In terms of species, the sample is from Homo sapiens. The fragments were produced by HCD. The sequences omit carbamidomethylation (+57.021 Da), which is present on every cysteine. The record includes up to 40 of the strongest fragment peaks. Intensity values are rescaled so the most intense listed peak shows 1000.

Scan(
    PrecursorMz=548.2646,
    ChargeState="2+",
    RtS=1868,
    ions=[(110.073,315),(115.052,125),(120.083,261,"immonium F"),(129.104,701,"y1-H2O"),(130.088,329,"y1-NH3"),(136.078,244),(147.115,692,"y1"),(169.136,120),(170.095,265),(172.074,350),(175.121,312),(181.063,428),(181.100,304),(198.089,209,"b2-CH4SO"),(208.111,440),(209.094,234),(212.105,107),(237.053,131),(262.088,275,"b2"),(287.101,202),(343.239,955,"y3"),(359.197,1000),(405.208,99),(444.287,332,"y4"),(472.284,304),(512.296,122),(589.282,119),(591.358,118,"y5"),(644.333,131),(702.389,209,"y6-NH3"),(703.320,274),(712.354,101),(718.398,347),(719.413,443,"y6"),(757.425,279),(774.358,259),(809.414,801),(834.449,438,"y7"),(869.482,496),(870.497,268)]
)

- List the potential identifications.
  NM[Oxidation]DQFTPVK
How sure: almost certain, 99%

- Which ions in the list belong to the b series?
  b2.